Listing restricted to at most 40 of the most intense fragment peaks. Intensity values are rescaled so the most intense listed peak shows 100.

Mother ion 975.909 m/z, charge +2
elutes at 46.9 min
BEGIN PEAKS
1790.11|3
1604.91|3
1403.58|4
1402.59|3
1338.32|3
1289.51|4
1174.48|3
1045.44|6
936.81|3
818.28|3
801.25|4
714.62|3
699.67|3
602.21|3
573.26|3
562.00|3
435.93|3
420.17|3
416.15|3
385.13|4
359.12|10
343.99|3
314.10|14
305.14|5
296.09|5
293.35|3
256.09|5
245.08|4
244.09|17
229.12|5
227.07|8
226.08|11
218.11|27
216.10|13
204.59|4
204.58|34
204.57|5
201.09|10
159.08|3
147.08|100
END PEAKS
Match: NEDNEDTKVEDIEDSAQ (secure)
Modified residues: none
Chemical formula: C76H119N21O39
Calculated mass: 1949.7974 Da
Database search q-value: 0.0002
Neutral mass: 1949.803 Da
Stretches of unproven order: N1-E2, N4-E5, D6-T7, K8-V9
Fragment ions: [(147.08, "y1"), (218.11, "y2"), (244.09, "b2"), (216.10, "a2"), (226.08, "b2-H2O"), (359.12, "b3"), (201.09, "y2-NH3"), (227.07, "b2-NH3"), (1045.44, "b9"), (229.12, "int. VE"), (305.14, "y3"), (1289.51, "b11"), (245.08, "int. ED"), (801.25, "b7-NH3"), (1403.58, "b12 M+1"), (1174.48, "b10"), (159.08, "int. SA"), (420.17, "y4"), (818.28, "b7"), (1402.59, "b12"), (602.21, "b5")]

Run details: Digestion of the proteins employed trypsin. Instrument: Q Exactive.